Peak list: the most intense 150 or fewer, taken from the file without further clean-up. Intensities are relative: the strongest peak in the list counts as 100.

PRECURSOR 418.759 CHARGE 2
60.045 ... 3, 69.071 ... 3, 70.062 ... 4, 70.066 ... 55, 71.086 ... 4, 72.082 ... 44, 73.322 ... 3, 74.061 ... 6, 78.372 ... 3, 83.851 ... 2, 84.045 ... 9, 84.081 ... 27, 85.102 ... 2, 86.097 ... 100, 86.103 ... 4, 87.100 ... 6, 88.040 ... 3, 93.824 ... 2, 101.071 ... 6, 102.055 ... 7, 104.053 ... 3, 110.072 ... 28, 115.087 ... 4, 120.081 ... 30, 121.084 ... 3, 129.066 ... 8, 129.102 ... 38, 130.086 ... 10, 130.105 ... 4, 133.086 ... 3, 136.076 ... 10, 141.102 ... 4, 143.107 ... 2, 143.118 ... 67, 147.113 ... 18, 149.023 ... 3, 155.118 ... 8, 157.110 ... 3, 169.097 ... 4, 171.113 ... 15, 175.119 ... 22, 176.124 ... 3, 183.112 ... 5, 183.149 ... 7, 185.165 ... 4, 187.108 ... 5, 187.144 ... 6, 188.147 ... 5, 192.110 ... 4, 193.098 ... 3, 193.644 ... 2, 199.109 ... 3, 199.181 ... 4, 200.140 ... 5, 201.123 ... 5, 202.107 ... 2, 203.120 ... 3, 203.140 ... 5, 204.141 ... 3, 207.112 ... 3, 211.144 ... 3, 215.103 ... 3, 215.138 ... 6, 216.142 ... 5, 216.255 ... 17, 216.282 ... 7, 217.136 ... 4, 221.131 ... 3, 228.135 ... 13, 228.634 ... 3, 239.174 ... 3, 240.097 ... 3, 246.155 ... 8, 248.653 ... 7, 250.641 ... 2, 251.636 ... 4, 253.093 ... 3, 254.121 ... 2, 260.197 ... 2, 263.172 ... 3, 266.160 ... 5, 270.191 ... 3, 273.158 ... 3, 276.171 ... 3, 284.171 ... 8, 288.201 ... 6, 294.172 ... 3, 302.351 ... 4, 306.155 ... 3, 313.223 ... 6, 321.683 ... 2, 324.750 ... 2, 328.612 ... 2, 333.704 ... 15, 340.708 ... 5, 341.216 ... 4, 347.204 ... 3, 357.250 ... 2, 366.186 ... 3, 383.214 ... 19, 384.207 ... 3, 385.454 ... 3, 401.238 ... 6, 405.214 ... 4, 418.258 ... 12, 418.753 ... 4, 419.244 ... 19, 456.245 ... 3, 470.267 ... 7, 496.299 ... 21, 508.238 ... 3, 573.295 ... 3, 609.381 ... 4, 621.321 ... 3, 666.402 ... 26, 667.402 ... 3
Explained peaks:
175.119	y1
246.155	y2
383.214	y3
496.299	y4
248.653	y4++
609.381	y5
666.402	y6
333.704	y6++
171.113	b2
228.135	b3
341.216	b4
157.110	y1-H2O
366.186	y3-NH3
143.118	a2
200.140	a3
313.223	a4
86.097	imm. L/I
110.072	imm. H
87.100	imm. L/I 13C
176.124	y1 13C
667.402	y6 13C
Possible sequences:
#1 GLGLIHAR (prob. 99%)
Modifications: none; Intensity explained: 38%; Stretches of unproven order: G1-L2

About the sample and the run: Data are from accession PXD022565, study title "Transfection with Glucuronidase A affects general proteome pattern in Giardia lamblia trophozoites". In terms of species, the sample is from Giardia duodenalis assemblage B. Recorded for this sample: strain: WBC6; material: trophozoites; genotype: wild type (untransfected); medium: modified TYI-S-33. The proteins were cleaved with trypsin. Fragment spectra were generated by HCD and measured on Q Exactive HF.